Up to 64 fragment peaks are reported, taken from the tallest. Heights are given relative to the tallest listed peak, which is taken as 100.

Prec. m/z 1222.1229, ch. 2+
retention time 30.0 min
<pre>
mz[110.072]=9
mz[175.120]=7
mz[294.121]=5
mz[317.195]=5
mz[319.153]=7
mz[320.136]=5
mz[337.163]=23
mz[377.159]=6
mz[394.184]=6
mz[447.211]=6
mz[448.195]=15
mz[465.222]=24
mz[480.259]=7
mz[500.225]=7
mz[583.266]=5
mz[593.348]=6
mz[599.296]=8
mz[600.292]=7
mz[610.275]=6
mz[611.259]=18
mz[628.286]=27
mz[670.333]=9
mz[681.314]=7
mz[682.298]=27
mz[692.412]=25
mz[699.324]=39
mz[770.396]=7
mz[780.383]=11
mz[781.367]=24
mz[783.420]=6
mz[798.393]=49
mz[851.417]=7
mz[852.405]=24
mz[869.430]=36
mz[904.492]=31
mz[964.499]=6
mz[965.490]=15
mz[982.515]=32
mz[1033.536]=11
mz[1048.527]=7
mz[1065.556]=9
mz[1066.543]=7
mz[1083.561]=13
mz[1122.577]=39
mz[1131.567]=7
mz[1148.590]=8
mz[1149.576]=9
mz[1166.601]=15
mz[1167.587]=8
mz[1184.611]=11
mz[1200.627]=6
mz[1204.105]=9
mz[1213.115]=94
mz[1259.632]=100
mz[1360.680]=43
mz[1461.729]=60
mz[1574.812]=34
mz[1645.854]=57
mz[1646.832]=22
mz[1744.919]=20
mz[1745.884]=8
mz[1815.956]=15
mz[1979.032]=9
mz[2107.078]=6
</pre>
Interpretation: QAHGAYAVALTTPEEPDVLYAAR, probability 99%
Modified residues: none; Chemical formula: C109H167N29O35; Mass error: +5.4 ppm; Explained intensity: 91%; Bond coverage: 18 of 22; Protein: Glutamine--fructose-6-phosphate aminotransferase [isomerizing] (glmS, Q726F2); Protein's organism: Nitratidesulfovibrio vulgaris; Stretches of unproven order: Q1-A2, P13-E14, P16-D17
Assignments:
* 175.12 = y1
* 317.20 = y3
* 480.26 = y4
* 593.35 = y5
* 692.41 = y6
* 904.49 = y8
* 1033.54 = y9
* 1259.63 = y11
* 1360.68 = y12
* 1461.73 = y13
* 1574.81 = y14
* 1645.85 = y15
* 1744.92 = y16
* 1815.96 = y17
* 1979.03 = y18
* 2107.08 = y20
* 1122.58 = y21^2
* 337.16 = b3
* 394.18 = b4
* 465.22 = b5
* 628.29 = b6
* 699.32 = b7
* 798.39 = b8
* 869.43 = b9
* 982.52 = b10
* 1083.56 = b11
* 1184.61 = b12
* 1149.58 = y22-NH3^2
* 319.15 = b3-H2O
* 320.14 = b3-NH3
* 377.16 = b4-NH3
* 447.21 = b5-H2O
* 448.20 = b5-NH3
* 610.28 = b6-H2O
* 611.26 = b6-NH3
* 681.31 = b7-H2O
* 682.30 = b7-NH3
* 780.38 = b8-H2O
* 781.37 = b8-NH3
* 851.42 = b9-H2O
* 852.41 = b9-NH3
* 964.50 = b10-H2O
* 965.49 = b10-NH3
* 1065.56 = b11-H2O
* 1066.54 = b11-NH3
* 1166.60 = b12-H2O
* 1167.59 = b12-NH3
* 600.29 = a6
* 770.40 = a8
* 1213.12 = precursor-H2O^2
* 110.07 = imm H

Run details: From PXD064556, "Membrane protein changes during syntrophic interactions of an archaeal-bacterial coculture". Species listed for the study: Nitratidesulfovibrio vulgaris str. Hildenborough and Methanococcus maripaludis S2. Conditions of this sample: material: whole cells; medium: CCMA medium, anaerobic, 37 °C; time: stationary phase. enzyme=trypsin. The mass spectrometer used was Orbitrap Exploris 480, with HCD as the fragmentation method.